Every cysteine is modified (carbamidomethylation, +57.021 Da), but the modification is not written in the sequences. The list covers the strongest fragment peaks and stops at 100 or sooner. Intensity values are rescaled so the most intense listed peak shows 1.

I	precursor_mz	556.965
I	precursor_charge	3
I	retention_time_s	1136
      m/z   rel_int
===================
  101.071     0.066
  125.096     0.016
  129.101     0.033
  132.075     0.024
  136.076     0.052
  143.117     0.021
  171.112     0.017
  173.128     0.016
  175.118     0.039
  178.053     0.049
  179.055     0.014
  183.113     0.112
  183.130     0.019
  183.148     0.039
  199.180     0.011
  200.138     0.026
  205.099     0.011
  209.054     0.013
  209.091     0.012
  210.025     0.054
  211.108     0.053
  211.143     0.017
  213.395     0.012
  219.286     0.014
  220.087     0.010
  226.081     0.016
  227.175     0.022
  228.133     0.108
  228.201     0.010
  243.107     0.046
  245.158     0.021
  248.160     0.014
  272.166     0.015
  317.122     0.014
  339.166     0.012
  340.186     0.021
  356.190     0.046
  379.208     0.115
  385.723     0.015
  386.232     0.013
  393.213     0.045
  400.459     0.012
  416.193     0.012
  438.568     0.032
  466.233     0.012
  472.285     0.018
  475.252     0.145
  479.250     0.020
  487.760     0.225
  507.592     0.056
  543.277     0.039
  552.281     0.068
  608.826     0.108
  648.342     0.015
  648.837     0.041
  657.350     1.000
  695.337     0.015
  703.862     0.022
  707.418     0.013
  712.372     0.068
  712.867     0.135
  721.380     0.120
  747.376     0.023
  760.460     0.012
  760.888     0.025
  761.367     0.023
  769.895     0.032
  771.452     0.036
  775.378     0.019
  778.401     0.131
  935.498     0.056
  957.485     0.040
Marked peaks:
y1	175.118
y3	379.208
y8++	487.760
y9++	552.281
y10++	608.826
y11++	657.350
y11+++	438.568
y12++	721.380
y13++	778.401
b2	228.133
b3	356.190
y8-NH3	957.485
y8-NH3++	479.250
y9-H2O++	543.277
y11-H2O++	648.342
y11-NH3++	648.837
y12-H2O++	712.372
y12-NH3++	712.867
b2-NH3	211.108
b3-NH3	339.166
a2	200.138
int PI-CO	183.148
int PI	211.143
int NQ	243.107
int PIE	340.186
Imm-Q	101.071
Sequences that fit:
- INQPIEPLNRDFGR - 0.99
PTMs: none
Chemical formula: C73H117N23O22
Bonds covered: 8 of 13
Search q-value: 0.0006
Species: Homo sapiens
Precursor neutral mass: 1667.873 Da
Order not fixed by the main ion series: P7-D11, F12-G13

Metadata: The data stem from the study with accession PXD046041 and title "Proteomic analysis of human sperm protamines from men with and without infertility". Species sampled: Homo sapiens. Digestion: trypsin. The instrument was Orbitrap Fusion Lumos.